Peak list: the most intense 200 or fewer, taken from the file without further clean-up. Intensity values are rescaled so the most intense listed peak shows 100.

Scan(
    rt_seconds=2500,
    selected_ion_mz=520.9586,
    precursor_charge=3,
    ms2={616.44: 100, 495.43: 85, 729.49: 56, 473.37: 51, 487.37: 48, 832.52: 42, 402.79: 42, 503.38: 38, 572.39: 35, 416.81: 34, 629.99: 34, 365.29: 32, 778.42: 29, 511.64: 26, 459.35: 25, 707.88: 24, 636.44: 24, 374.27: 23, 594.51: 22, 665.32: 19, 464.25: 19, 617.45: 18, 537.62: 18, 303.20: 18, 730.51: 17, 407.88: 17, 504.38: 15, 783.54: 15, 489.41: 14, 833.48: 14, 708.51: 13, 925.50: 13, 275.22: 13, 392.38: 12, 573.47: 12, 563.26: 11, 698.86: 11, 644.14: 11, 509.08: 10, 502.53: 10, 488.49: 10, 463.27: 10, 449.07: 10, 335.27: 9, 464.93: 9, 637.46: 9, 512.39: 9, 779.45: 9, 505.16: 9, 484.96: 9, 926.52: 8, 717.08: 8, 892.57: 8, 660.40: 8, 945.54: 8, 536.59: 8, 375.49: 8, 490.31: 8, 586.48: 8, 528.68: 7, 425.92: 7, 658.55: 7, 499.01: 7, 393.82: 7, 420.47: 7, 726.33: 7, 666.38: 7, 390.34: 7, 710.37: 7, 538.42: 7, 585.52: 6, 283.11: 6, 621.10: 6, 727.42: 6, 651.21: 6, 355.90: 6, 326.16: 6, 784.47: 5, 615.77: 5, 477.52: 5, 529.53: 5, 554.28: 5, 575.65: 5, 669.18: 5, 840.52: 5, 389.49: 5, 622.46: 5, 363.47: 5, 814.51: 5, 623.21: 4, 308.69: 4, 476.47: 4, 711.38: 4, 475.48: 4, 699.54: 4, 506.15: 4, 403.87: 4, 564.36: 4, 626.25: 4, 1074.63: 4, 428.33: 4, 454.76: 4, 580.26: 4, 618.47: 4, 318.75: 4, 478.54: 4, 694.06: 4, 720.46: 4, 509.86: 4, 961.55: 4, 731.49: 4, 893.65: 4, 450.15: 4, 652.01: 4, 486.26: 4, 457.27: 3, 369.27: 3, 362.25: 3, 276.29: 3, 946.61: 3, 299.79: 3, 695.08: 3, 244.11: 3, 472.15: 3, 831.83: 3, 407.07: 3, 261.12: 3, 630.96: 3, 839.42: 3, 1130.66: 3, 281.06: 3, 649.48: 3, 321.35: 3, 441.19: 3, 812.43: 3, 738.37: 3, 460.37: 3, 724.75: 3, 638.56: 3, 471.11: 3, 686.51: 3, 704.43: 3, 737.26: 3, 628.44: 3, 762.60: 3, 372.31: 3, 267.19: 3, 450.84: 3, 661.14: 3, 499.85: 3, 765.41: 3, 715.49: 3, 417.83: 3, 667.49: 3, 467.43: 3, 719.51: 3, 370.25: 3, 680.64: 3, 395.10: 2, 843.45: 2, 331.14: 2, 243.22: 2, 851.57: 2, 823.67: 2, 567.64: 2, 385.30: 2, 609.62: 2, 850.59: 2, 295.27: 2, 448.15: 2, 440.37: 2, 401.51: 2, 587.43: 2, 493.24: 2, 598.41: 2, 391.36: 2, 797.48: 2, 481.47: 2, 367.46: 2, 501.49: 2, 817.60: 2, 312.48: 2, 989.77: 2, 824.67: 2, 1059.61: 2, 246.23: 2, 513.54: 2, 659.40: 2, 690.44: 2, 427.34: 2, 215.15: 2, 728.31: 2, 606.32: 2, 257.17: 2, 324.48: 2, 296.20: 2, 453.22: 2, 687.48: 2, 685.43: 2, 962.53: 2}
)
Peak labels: 246.23 y2, 303.20 y3, 335.27 b7^2+, 365.29 y7^2+, 374.27 y4, 407.88 b8-18^2+, 416.81 b8^2+, 428.33 b4, 464.25 b9-18^2+, 473.37 b9^2+, 487.37 y5, 488.49 y5 13C, 495.43 y9^2+, 572.39 b6, 573.47 b6 13C, 594.51 b11^2+, 616.44 y6, 617.45 y6 13C, 629.99 b12^2+, 660.40 y13^2+, 707.88 b14^2+, 729.49 y7, 730.51 y7 13C, 832.52 b8, 833.48 b8 13C, 892.57 y8, 893.65 y8 13C, 945.54 b9, 946.61 b9 13C, 1074.63 b10
Sequence: IKGEGSPYLEIAGVK - confident
Formula: C71H117N17O22 | Calculated mass: 1559.8559 Da | Error: -1.2 ppm | Matched intensity: 44% | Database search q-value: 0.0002 | Neutral mass: 1559.854 Da | Order not fixed by the main ion series: I1-K2, G3-E4, G5-S6

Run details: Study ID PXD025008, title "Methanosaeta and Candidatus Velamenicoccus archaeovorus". Sample details: run type: fraction series; organism: Methanosaeta and Candidatus Velamenicoccus archaeovorus (enrichment culture); material: cells; medium: methanogenic medium with limonene as carbon source; extract: 10 000 S pellet (10kS cells); fraction: gel slice 02. Digestion enzyme: trypsin. Fragmentation: CID; instrument: LTQ Orbitrap Velos. Low-resolution MS/MS; allow 0.5 m/z on fragment masses.